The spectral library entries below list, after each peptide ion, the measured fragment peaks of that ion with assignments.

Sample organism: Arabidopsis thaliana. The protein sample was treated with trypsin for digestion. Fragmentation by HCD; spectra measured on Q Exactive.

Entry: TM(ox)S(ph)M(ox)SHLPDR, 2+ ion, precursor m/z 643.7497
[594.761, 1.000] (parent-H3PO4^2)|[387.199, 0.497] (y3)|[562.761, 0.469]|[611.750, 0.413] (parent-CH4SO^2)|
[226.243, 0.347]|[470.719, 0.306] (y8-H3PO4^2)|[175.119, 0.211] (y1)|[136.062, 0.198]|
[500.284, 0.144] (y4)|[900.299, 0.142] (b7)|[152.057, 0.120]|[586.257, 0.113]|
[530.763, 0.102]|[802.324, 0.099] (b7-H3PO4)|[634.745, 0.095] (parent-H2O^2)|[438.720, 0.094]|
[226.259, 0.083]|[585.756, 0.070]|[544.743, 0.069]|[579.747, 0.065]|
[940.432, 0.064] (y8-H3PO4)|[540.747, 0.059]|[594.263, 0.055]|[724.376, 0.053] (y6)|
[787.220, 0.052] (b6)|[553.756, 0.051]|[876.432, 0.051]|[544.236, 0.051] (y9-H3PO4^2)|
[519.706, 0.048] (y8^2)|[214.053, 0.046]|[604.267, 0.043]|[637.342, 0.043] (y5)|
[1038.413, 0.043] (y8)|[738.327, 0.040]|[330.059, 0.038]|[871.413, 0.037] (y7)|
[436.209, 0.037] (y7^2)|[603.764, 0.036]|[558.234, 0.035]|[602.746, 0.033]
Reliability: 99%

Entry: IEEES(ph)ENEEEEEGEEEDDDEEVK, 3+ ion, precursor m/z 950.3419
[1107.432, 1.000] (y9)|[978.390, 0.924] (y8)|[1293.496, 0.889] (y11)|[849.347, 0.767] (y7)|
[259.092, 0.706] (int(EE))|[241.082, 0.497] (int(EE-H2O))|[1071.411, 0.340] (b9-H3PO4)|[734.320, 0.323] (y6)|
[942.369, 0.302] (b8-H3PO4)|[1169.388, 0.291] (b9)|[1298.429, 0.276] (b10)|[1040.346, 0.267] (b8)|
[246.181, 0.260] (y2)|[316.114, 0.253] (int(EEG))|[1236.476, 0.248] (y10)|[1200.454, 0.247] (b10-H3PO4)|
[1422.537, 0.247] (y12)|[226.243, 0.201]|[1427.475, 0.197] (b11)|[1089.422, 0.195] (y9-H2O)|
[619.294, 0.193] (y5)|[298.103, 0.189] (int(EEG-H2O))|[504.267, 0.186] (y4)|[375.224, 0.185] (y3)|
[243.134, 0.185] (b2)|[388.135, 0.184] (int(EEE))|[370.124, 0.180] (int(EEE-H2O))|[699.283, 0.166] (b6-H3PO4)|
[1275.485, 0.153] (y11-H2O)|[813.328, 0.149] (b7-H3PO4)|[711.773, 0.143] (y12^2)|[1329.497, 0.135] (b11-H3PO4)|
[1556.519, 0.132] (b12)|[427.146, 0.130]|[960.382, 0.129] (y8-H2O)|[600.730, 0.128]|
[445.156, 0.123] (int(EEEG))|[911.301, 0.122] (b7)|[501.219, 0.117] (b4)|[1404.529, 0.116] (y12-H2O)
Reliability: 99%

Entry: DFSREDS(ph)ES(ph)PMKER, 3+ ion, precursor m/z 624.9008
[559.583, 1.000]|[592.241, 0.940] (parent-H3PO4^3)|[553.908, 0.106]|[330.679, 0.100] (y5^2)|
[235.108, 0.095] (a2)|[521.240, 0.094]|[553.579, 0.079]|[226.248, 0.074]|
[707.824, 0.066]|[586.567, 0.064]|[586.234, 0.050]|[365.189, 0.045] (y6-H3PO4^2)|
[791.834, 0.044]|[1017.390, 0.039]|[819.328, 0.038] (b7-H3PO4)|[432.256, 0.036] (y3)|
[175.119, 0.035] (y1)|[565.585, 0.035]|[563.297, 0.033] (y4)|[948.370, 0.030] (b8-H3PO4)|
[750.304, 0.029] (b6)|[756.812, 0.029] (y12-H3PO4^2)|[660.350, 0.026] (y5)|[742.849, 0.025]|
[414.178, 0.024] (y6^2)|[591.631, 0.021]|[618.898, 0.021] (parent-H2O^3)|[543.727, 0.021]|
[1115.366, 0.021] (b9-H3PO4)|[547.906, 0.020]|[818.279, 0.019]|[726.318, 0.019]|
[420.705, 0.019]|[547.576, 0.018]|[304.162, 0.018] (y2)|[719.210, 0.017]|
[699.315, 0.017]|[429.712, 0.017] (y7-H3PO4^2)|[263.102, 0.016] (b2)|[566.964, 0.016]
Reliability: 95%

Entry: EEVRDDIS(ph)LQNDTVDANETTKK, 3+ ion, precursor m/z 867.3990
[834.737, 1.000] (parent-H3PO4^3)|[906.454, 0.266] (y8)|[829.067, 0.258]|[861.393, 0.222] (parent-H2O^3)|
[1039.506, 0.192] (b9-H3PO4)|[506.259, 0.161]|[1005.523, 0.147] (y9)|[1335.639, 0.132] (y12)|
[828.734, 0.123]|[1106.570, 0.104] (y10)|[791.427, 0.095] (y7)|[1167.564, 0.094] (b10-H3PO4)|
[497.254, 0.092]|[1221.598, 0.088] (y11)|[584.286, 0.083] (b10-H3PO4^2)|[926.421, 0.082] (b8-H3PO4)|
[668.324, 0.081] (y12^2)|[857.400, 0.079] (b7)|[744.317, 0.074] (b6)|[848.202, 0.073]|
[848.000, 0.068]|[847.799, 0.065]|[698.821, 0.064] (b12-H3PO4^2)|[553.788, 0.057] (y10^2)|
[823.060, 0.051]|[818.455, 0.051]|[720.389, 0.048] (y6)|[740.340, 0.046]|
[520.257, 0.044] (b9-H3PO4^2)|[575.281, 0.043]|[732.345, 0.042]|[207.113, 0.041]|
[848.403, 0.041]|[749.343, 0.040] (b13-H3PO4^2)|[477.303, 0.039] (y4)|[1021.495, 0.038]|
[641.308, 0.037] (b11-H3PO4^2)|[187.144, 0.036]|[690.309, 0.036]|[847.601, 0.035]
Reliability: 99%